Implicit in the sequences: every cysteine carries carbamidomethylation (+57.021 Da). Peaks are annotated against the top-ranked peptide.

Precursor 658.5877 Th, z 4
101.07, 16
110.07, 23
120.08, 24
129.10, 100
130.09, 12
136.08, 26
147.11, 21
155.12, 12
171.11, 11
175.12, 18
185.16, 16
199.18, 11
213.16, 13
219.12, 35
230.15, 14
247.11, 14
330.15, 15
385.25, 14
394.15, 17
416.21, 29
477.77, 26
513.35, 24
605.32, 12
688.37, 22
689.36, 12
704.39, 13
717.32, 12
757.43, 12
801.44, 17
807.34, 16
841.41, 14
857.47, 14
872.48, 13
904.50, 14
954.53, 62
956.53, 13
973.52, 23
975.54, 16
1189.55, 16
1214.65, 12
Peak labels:
- imm. Q, 101.07
- y1-H2O, 129.10
- y1-NH3, 130.09
- y1, 147.11
- b2, 230.15
- y4, 416.21
- y7, 688.37
- b6, 717.32
- y8, 801.44
- y9, 872.48
- y10, 973.52
- y13, 1214.65
Peptide call: TKPQDM[+15.9949]ISAGGESVAGITAISGKPGDK
Match probability: 0.90
Modifications: oxidation on M6 | Molecular formula: C110H187N31O41S | Theoretical neutral mass: 2630.3221 Da | Precursor mass error: -0.2 ppm | Share of listed intensity explained: 36% | Protein match: Calpastatin (CAST, P20810) | Taxon: Homo sapiens

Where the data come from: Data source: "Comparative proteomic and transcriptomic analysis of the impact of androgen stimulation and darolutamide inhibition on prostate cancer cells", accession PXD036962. Sample origin: Homo sapiens. Recorded for this sample: strain: VCaP; material: prostate cancer cell line. The sample was digested using trypsin. Peptides were fragmented with HCD and the spectra were recorded on Q Exactive Plus.